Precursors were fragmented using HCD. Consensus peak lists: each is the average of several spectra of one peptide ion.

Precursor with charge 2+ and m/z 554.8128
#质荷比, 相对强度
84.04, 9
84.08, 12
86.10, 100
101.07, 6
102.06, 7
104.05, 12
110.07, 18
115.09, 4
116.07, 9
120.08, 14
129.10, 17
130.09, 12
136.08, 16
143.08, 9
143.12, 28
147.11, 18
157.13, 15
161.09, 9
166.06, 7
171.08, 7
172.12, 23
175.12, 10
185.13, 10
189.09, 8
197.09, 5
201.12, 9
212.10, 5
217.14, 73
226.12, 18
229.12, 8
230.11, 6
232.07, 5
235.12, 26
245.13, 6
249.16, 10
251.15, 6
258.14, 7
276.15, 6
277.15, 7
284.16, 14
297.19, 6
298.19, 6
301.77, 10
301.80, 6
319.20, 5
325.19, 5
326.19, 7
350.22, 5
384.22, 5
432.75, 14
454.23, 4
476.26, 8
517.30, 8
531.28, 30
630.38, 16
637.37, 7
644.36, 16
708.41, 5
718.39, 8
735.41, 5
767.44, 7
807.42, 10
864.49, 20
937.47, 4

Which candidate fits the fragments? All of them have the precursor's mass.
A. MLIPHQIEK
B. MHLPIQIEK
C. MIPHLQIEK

Answer: C
The matched b and y ions number 6 for A, 4 for B and 9 for C.

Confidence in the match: 99%
Explained peaks:
m/z 147.11: y1
m/z 276.15: y2
m/z 517.30: y4
m/z 630.38: y5
m/z 767.44: y6
m/z 384.22: y6^2+
m/z 864.49: y7
m/z 432.75: y7^2+
m/z 245.13: b2
m/z 129.10: y1-18
m/z 130.09: y1-17
m/z 258.14: y2-18
m/z 217.14: a2
m/z 476.26: int PHLQ
m/z 718.39: int PHLQIE
m/z 84.04: imm E-18
m/z 84.08: imm K-17
m/z 86.10: imm L/I
m/z 101.07: imm Q
m/z 102.06: imm E
m/z 104.05: imm M
m/z 110.07: imm H